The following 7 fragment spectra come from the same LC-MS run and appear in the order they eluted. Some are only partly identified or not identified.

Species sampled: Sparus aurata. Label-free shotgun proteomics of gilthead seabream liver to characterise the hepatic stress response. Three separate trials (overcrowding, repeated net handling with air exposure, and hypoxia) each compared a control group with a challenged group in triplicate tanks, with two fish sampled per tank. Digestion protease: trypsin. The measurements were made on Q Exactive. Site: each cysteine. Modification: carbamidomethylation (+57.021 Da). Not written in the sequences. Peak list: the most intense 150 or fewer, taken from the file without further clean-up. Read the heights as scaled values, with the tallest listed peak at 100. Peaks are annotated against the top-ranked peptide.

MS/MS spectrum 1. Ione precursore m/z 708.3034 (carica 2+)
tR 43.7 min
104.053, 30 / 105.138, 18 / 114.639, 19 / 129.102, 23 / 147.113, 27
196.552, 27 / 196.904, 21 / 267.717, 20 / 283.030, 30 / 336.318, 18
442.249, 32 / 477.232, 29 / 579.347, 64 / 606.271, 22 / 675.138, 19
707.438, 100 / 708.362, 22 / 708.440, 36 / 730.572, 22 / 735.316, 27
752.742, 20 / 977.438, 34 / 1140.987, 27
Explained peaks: 147.113 (y1) | 477.232 (y4) | 606.271 (y5) | 735.316 (y6) | 977.438 (y8) | 129.102 (y1-H2O) | 104.053 (immonium M)
Best match: GSMYLEEETDNK (very likely, 90%)
Molecular formula: C58H90N14O25S | Calculated monoisotopic mass: 1414.5922 Da

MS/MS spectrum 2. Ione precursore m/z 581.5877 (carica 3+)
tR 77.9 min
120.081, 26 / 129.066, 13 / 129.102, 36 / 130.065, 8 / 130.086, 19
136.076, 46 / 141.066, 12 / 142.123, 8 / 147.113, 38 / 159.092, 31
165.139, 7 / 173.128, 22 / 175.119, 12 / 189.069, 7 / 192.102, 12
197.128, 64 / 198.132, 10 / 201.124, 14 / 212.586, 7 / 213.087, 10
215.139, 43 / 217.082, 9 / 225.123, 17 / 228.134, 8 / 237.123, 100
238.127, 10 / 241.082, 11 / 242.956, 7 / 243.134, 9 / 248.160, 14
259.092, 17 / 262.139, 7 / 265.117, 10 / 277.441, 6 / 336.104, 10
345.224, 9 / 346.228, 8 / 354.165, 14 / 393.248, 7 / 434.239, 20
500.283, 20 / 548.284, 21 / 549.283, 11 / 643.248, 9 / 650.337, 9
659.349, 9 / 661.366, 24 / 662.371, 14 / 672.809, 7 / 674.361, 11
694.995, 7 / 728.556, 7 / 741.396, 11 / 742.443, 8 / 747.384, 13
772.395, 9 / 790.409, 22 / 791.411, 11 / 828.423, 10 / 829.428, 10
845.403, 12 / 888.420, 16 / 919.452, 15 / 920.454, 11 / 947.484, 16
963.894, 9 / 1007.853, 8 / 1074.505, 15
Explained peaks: 147.113 (y1) | 393.248 (y3) | 197.128 (y3++) | 659.349 (y5) | 888.420 (y7) | 1074.505 (y8) | 265.117 (b2) | 129.102 (y1-H2O) | 130.086 (y1-NH3) | 237.123 (a2) | 120.081 (immonium F) | 136.076 (immonium Y) | 159.092 (immonium W) | 238.127 (a2 isotope)
Best match: TYGMDTWNDEHFVK (very likely, 90%)
Molecular formula: C78H107N19O25S | Calculated monoisotopic mass: 1741.7406 Da

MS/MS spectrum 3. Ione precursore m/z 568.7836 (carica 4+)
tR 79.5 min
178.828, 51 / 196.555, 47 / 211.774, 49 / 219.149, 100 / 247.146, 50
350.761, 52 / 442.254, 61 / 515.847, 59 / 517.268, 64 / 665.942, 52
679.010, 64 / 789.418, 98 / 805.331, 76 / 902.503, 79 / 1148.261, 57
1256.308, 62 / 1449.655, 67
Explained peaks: 789.418 (y7) | 902.503 (y8) | 247.146 (b2) | 219.149 (a2)
Best match: VFGYSAIENDHHILNVSSNR (toss-up, 60%)

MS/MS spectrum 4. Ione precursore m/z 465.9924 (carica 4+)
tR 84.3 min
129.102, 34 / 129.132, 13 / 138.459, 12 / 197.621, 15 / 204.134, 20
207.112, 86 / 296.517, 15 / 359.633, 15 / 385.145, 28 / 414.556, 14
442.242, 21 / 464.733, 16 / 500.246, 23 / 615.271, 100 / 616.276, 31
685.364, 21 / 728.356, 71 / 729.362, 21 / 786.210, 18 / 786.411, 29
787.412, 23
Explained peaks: 204.134 (y2) | 685.364 (y7) | 786.411 (y8) | 500.246 (b4) | 615.271 (b5) | 728.356 (b6) | 129.102 (y1-H2O) | 616.276 (b5 isotope) | 729.362 (b6 isotope) | 787.412 (y8 isotope)
Best match: DERVDLLSFTGSTHVGK (very likely, 90%)
Molecular formula: C80H129N23O28 | Calculated monoisotopic mass: 1859.9377 Da

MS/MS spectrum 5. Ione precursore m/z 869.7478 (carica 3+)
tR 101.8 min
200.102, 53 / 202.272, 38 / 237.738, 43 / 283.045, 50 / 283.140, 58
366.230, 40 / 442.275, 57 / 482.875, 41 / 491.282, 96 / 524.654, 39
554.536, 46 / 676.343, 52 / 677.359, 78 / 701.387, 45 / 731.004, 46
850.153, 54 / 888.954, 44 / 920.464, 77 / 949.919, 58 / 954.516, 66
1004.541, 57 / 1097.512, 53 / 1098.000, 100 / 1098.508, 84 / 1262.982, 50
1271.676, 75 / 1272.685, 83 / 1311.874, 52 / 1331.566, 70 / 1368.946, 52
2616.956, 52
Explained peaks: 491.282 (y5) | 677.359 (y6) | 920.464 (y8) | 949.919 (y16++) | 1097.512 (y19++) | 200.102 (b2) | 283.140 (b3-H2O) | 676.343 (internal-PVVDHQ)
Best match: QATLPVVDHQTCSSYGWWGSTVK (very likely, 90%)
Molecular formula: C116H171N31O36S | Calculated monoisotopic mass: 2606.2224 Da

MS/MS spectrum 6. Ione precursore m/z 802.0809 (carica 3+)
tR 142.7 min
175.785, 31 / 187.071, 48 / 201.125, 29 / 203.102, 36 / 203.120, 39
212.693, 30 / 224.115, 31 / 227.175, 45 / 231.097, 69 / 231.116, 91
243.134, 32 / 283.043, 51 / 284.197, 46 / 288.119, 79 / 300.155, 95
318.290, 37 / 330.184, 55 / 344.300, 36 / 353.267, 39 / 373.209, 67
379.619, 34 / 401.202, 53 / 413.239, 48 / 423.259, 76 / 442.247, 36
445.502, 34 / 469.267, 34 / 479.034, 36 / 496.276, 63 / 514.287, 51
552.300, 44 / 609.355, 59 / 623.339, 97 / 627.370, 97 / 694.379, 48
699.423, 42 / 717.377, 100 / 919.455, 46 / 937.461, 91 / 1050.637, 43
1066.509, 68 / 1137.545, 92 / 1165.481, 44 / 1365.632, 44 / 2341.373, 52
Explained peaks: 423.259 (y3) | 552.300 (y4) | 623.339 (y5) | 694.379 (y6) | 937.461 (y8) | 1066.509 (y9) | 1137.545 (y10) | 1365.632 (y13) | 231.097 (b2) | 288.119 (b3) | 401.202 (b4) | 514.287 (b5) | 627.370 (b6) | 919.455 (y8-H2O) | 496.276 (b5-H2O) | 609.355 (b6-H2O) | 203.102 (a2) | 373.209 (a4) | 187.071 (internal-EG) | 227.175 (internal-II) | 243.134 (internal-EI) | 284.197 (internal-GII) | 300.155 (internal-EGI) | 413.239 (internal-EGII)
Best match: TEGIILIGEIGGNAEENAAEYLK (near certain, 99%)
Molecular formula: C105H170N26O38 | Calculated monoisotopic mass: 2403.2169 Da

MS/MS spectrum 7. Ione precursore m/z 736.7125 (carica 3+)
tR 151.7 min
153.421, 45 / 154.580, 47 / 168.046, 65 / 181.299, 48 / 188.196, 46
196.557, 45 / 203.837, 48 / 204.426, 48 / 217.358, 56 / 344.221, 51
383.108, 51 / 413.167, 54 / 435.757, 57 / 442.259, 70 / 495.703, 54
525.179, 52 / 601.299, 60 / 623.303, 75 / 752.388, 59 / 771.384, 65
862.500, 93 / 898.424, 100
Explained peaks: 862.500 (y8) | 413.167 (b4) | 623.303 (b6) | 898.424 (b8)
Best match: DPEAPIFQVADYGLVADLFK (toss-up, 60%)